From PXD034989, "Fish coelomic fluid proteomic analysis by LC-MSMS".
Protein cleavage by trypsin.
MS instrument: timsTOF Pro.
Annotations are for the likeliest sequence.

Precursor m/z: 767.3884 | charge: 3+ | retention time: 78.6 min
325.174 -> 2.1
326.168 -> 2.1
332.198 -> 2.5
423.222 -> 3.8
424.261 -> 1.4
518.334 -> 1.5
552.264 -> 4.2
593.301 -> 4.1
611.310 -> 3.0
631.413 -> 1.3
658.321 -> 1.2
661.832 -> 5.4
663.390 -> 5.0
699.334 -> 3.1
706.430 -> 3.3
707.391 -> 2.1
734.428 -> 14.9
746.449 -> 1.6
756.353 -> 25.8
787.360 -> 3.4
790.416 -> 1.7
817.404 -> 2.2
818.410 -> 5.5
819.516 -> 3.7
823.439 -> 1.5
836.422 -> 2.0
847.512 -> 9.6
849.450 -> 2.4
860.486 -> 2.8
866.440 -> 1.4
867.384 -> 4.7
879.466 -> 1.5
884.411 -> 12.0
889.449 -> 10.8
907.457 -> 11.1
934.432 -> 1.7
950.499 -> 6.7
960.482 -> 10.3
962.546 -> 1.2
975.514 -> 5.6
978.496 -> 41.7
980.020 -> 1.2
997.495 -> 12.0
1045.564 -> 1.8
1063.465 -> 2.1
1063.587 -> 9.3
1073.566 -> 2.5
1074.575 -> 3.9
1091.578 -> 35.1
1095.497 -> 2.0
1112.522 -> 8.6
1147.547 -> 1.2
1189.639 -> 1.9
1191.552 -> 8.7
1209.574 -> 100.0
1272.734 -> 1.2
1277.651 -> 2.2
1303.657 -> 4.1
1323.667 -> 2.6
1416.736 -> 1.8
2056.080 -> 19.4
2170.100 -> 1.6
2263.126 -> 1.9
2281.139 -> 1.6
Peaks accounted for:
m/z 423.222: y3 +FEK
m/z 552.264: y4 +E
m/z 699.334: y5 +F
m/z 756.353: y6 +G
m/z 884.411: y7 +Q
m/z 997.495: y8 +L
m/z 1112.522: y9 +D
m/z 1209.574: y10 +P
m/z 661.832: y11 2+ +L
m/z 980.020: y17 2+
m/z 2056.080: y18 +P
m/z 611.310: b5
m/z 836.422: b7 +PQ
m/z 907.457: b8 +A
m/z 978.496: b9 +A
m/z 1091.578: b10 +L
m/z 1303.657: b12 +PD
m/z 1416.736: b13 +L
m/z 867.384: y7-NH3
m/z 1095.497: y9-NH3
m/z 1191.552: y10-H2O
m/z 593.301: b5-H2O
m/z 818.410: b7-H2O
m/z 889.449: b8-H2O
m/z 960.482: b9-H2O
m/z 1073.566: b10-H2O
m/z 866.440: b16-NH3 2+
m/z 879.466: a8
m/z 950.499: a9
m/z 1063.587: a10
m/z 326.168: int. DPI
m/z 658.321: int. PDLQGF
m/z 663.390: int. PIRPQA
Match: EDPIRPQAALPDLQGFEFEK (0.99)
Modified residues: none | Elemental formula: C104H158N26O33 | Calculated monoisotopic mass: 2299.1485 Da | Residues whose order the peaks leave open: E1-D2, I4-R5, P6-Q7, F18-K20